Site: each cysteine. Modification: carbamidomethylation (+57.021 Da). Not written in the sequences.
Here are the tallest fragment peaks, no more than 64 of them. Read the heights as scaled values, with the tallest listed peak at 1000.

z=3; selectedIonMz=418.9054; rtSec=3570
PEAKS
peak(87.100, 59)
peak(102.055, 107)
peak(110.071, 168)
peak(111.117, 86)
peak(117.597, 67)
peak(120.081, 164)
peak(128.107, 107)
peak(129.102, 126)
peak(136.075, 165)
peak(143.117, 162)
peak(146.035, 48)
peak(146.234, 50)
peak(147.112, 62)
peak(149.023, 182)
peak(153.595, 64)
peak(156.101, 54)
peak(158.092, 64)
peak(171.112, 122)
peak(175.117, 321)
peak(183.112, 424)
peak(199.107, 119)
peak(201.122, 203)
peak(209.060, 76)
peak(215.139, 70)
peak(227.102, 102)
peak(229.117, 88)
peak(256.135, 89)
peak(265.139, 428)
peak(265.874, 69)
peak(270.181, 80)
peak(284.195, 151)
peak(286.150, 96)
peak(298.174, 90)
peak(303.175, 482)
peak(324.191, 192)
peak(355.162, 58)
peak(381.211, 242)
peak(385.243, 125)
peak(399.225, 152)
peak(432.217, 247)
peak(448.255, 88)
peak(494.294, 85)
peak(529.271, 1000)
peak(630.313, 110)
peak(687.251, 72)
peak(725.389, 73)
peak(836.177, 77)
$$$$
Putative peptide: EVLGLLTPEQR
Confidence: very strong, 99%
Modified residues: none; Formula: C55H95N15O18; Calculated monoisotopic mass: 1253.6980 Da; Matched intensity: 69%; Bond coverage: 7 of 10; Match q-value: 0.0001; From protein: Periplasmic heavy metal sensor (NITMOv2_3763, A0A0K2GH25); Observed mass: 1253.694 Da; Order not shown by the fragments: E1-V2, L3-G4
Peak identities: 102.055 a1; 143.117 internal-LG-CO; 158.092 y1-NH3; 171.112 internal-LG; 175.117 y1; 199.107 internal-TP; 201.122 a2; 215.139 internal-LT; 227.102 internal-PE; 229.117 b2; 256.135 y4-H2O++; 265.139 y4++; 270.181 internal-VLG; 284.195 internal-LGL; 286.150 y2-NH3; 303.175 y2; 324.191 b3-H2O; 381.211 b4-H2O; 385.243 internal-GLLT; 399.225 b4; 432.217 y3; 448.255 y8-H2O++; 494.294 b5-H2O; 529.271 y4; 630.313 y5; 725.389 y6-H2O

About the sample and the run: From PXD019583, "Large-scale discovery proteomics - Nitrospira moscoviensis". This one is from Nitrospira moscoviensis. Deep discovery proteomics of the nitrite-oxidizing bacterium Nitrospira moscoviensis grown on nitrite in a membrane bioreactor, to confirm expression of a genome-scale metabolic model. A soluble/whole-cell protein digest was split into 8 high pH reversed-phase fractions, and a membrane protein fraction was digested with five protease schemes; each was injected in duplicate. Sample conditions: run type: fraction series; strain: M-1; genome: NZ_CP011801.1; material: cells; medium: NOB mineral salts medium with nitrite; setting: membrane bioreactor, steady state; extract: soluble protein fraction, high pH reversed-phase fractionated; fraction: high pH fraction 4. Protease for the digest: trypsin. Instrument for these spectra: Q Exactive.